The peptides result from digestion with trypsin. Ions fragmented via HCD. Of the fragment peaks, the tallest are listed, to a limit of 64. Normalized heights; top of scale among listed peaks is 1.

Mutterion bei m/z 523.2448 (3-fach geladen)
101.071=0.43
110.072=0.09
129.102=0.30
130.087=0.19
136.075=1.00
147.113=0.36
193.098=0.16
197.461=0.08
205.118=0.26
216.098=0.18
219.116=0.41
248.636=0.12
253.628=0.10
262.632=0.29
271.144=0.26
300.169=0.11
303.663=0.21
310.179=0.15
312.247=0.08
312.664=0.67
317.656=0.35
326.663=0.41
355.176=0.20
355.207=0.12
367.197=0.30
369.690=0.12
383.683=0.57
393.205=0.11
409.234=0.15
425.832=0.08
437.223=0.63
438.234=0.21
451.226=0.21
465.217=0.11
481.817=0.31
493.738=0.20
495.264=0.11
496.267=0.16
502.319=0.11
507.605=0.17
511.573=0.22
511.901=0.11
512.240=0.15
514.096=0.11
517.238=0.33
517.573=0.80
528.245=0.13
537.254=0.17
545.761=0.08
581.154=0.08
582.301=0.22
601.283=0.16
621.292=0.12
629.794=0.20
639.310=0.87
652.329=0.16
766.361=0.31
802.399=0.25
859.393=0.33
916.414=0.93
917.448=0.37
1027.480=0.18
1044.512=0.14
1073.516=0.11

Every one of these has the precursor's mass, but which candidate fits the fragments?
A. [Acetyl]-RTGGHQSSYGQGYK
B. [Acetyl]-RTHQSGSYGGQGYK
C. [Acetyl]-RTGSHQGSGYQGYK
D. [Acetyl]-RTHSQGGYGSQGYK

Result: D, [Acetyl]-RTHSQGGYGSQGYK.

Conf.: 99%
Assignments:
101.071,immonium Q
110.072,immonium H
129.102,y1-H2O
130.087,y1-NH3
136.075,immonium Y
147.113,y1
216.098,int SQ
219.116,b3^2
253.628,b4-H2O^2
262.632,b4^2
300.169,b2
310.179,y2
317.656,b5-H2O^2
326.663,b5^2
355.176,b6^2
367.197,y3
383.683,b7^2
409.234,a3
437.223,b3
465.217,b8^2
495.264,y4
517.238,p-H2O^3
517.573,p-NH3^3
528.245,b10-H2O^2
601.283,b11^2
621.292,y6-H2O
629.794,b12^2
639.310,y6
766.361,b7
859.393,y8
916.414,y9